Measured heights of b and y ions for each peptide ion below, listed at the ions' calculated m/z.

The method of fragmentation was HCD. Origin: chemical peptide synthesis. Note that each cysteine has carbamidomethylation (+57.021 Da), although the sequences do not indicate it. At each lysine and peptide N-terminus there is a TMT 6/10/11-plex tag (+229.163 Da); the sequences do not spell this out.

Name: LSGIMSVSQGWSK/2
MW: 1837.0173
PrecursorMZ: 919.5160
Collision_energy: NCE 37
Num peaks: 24
343.254 100 b(1)
376.276 97 y(1)
430.286 36 b(2)
463.308 64 y(2)
487.308 67 b(3)
600.392 75 b(4)
649.387 24 y(3)
706.409 66 y(4)
731.432 48 b(5)
818.464 65 b(6)
834.467 24 y(5)
917.533 35 b(7)
921.499 77 y(6)
1004.565 22 b(8)
1020.568 24 y(7)
1107.600 40 y(8)
1132.623 18 b(9)
1189.645 25 b(10)
1238.640 34 y(9)
1351.724 5 y(10)
1375.724 9 b(11)
1408.746 15 y(11)
1462.756 8 b(12)
1495.778 33 y(12)

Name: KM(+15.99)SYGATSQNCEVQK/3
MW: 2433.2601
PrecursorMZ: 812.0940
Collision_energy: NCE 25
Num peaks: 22
376.276 70 y(1)
492.783 20 b(4)++
503.763 20 y(6)++
504.334 100 y(2)
556.812 30 b(6)++
603.403 60 y(3)
607.336 40 b(7)++
611.308 20 y(8)++
650.852 50 b(8)++
661.832 20 y(9)++
714.881 60 b(9)++
732.445 60 y(4)
771.903 50 b(10)++
851.918 50 b(11)++
892.476 40 y(5)
916.440 80 b(12)++
965.974 80 b(13)++
1006.519 70 y(6)
1030.003 40 b(14)++
1134.578 20 y(7)
1213.665 20 b(7)
1221.609 20 y(8)

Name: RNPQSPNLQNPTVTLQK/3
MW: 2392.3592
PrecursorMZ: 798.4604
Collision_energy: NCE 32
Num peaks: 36
252.671 1 y(2)++
363.216 3 b(4)++
376.276 32 y(1)
386.271 6 b(1)
406.732 7 b(5)++
409.271 1 y(5)++
455.259 2 b(6)++
500.314 10 b(2)
504.334 48 y(2)
508.321 14 y(7)++
512.280 28 b(7)++
565.343 2 y(8)++
568.822 24 b(8)++
597.367 1 b(3)
617.418 32 y(3)
632.852 65 b(9)++
689.873 100 b(10)++
718.466 75 y(4)
725.426 7 b(4)
738.399 8 b(11)++
788.923 28 b(12)++
812.458 9 b(5)
817.534 30 y(5)
838.458 16 b(13)++
888.981 11 b(14)++
918.582 17 y(6)
945.523 4 b(15)++
947.533 1 y(15)++
1009.553 3 b(16)++
1015.635 60 y(7)
1023.553 8 b(7)
1129.678 18 y(8)
1136.637 9 b(8)
1257.736 4 y(9)
1264.696 10 b(9)
1378.739 17 b(10)

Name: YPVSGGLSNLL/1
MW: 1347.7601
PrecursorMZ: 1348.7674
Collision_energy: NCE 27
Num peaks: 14
393.234 59 b(1)
446.261 1 y(4)
490.286 4 b(2)
589.355 40 b(3)
673.388 2 y(7)
676.387 33 b(4)
733.408 15 b(5)
760.420 6 y(8)
790.430 14 b(6)
903.514 39 b(7)
956.541 100 y(10)
990.546 29 b(8)
1104.589 39 b(9)
1217.673 63 b(10)

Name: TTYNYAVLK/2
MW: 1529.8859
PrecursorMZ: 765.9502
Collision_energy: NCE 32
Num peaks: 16
331.218 43 b(1)
376.276 100 y(1)
432.266 29 b(2)
489.360 71 y(2)
588.428 29 y(3)
595.329 29 b(3)
659.465 43 y(4)
709.372 43 b(4)
822.529 29 y(5)
872.435 43 b(5)
936.572 29 y(6)
943.472 57 b(6)
1042.541 57 b(7)
1099.635 14 y(7)
1155.625 29 b(8)
1200.683 29 y(8)

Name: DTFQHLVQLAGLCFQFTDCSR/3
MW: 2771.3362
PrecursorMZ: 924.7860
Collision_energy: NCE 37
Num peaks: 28
175.119 12 y(1)
262.151 3 y(2)
345.197 5 b(1)
422.182 28 y(3)
429.719 85 b(5)++
446.245 9 b(2)
486.261 40 b(6)++
535.795 19 b(7)++
537.209 4 y(4)
593.313 22 b(3)
599.825 17 b(8)++
638.256 5 y(5)
691.885 1 b(10)++
721.372 100 b(4)
785.325 7 y(6)
858.431 21 b(5)
913.383 4 y(7)
971.515 7 b(6)
1060.452 7 y(8)
1070.583 4 b(7)
1198.642 2 b(8)
1220.482 10 y(9)
1333.566 2 y(10)
1390.588 14 y(11)
1461.625 11 y(12)
1574.709 5 y(13)
1702.768 4 y(14)
1801.836 2 y(15)

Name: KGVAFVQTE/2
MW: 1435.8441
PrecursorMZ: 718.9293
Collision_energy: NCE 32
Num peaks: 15
148.060 11 y(1)
249.108 14 y(2)
377.167 5 y(3)
407.781 43 b(4)++
481.315 100 b(5)++
530.850 71 b(6)++
587.428 9 b(1)
594.879 87 b(7)++
644.450 3 b(2)
645.403 22 b(8)++
743.518 8 b(3)
814.555 17 b(4)
961.624 26 b(5)
1060.692 17 b(6)
1188.750 6 b(7)

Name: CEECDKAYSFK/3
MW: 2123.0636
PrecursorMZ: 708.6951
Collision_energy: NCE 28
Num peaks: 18
376.276 20 y(1)
390.201 5 b(1)
519.243 10 b(2)
523.344 5 y(2)
601.371 100 y(6)++
610.376 10 y(3)
640.804 20 b(6)++
648.286 5 b(3)
658.884 10 y(7)++
676.323 30 b(7)++
738.900 15 y(8)++
757.855 10 b(8)++
773.440 15 y(4)
801.371 10 b(9)++
803.421 10 y(9)++
844.477 10 y(5)
867.942 10 y(10)++
923.344 35 b(5)

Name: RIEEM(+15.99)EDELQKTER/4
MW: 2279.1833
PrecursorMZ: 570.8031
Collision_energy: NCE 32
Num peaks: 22
175.119 82 y(1)
193.639 4 b(1)++
314.703 15 b(3)++
379.224 21 b(4)++
381.737 6 y(4)++
405.209 4 y(3)
445.766 8 y(5)++
452.742 4 b(5)++
502.309 39 y(6)++
517.263 4 b(6)++
566.830 100 y(7)++
574.776 50 b(7)++
624.343 33 y(8)++
626.001 18 b(11)+++
639.298 38 b(8)++
659.684 10 b(12)+++
688.865 30 y(9)++
695.840 8 b(9)++
702.698 80 b(13)+++
759.869 4 b(10)++
762.382 14 y(10)++
826.904 6 y(11)++

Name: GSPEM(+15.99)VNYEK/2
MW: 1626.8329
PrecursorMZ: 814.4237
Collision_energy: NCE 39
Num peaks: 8
287.192 7 b(1)
374.224 18 b(2)
376.276 15 y(1)
505.318 7 y(2)
600.319 10 b(4)
668.382 7 y(3)
782.425 100 y(4)
881.493 4 y(5)

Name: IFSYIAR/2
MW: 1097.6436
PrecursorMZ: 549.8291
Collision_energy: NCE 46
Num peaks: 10
175.119 100 y(1)
246.156 9 y(2)
343.254 48 b(1)
359.240 4 y(3)
490.323 43 b(2)
522.303 5 y(4)
577.355 65 b(3)
609.336 5 y(5)
740.418 24 b(4)
756.404 15 y(6)

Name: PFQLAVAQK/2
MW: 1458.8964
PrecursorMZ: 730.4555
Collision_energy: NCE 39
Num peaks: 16
327.223 4 b(1)
376.276 61 y(1)
474.291 47 b(2)
504.334 40 y(2)
575.371 86 y(3)
602.350 100 b(3)
674.440 41 y(4)
715.434 64 b(4)
745.477 51 y(5)
786.471 83 b(5)
858.561 27 y(6)
885.540 39 b(6)
956.577 22 b(7)
986.620 8 y(7)
1084.635 8 b(8)
1133.688 4 y(8)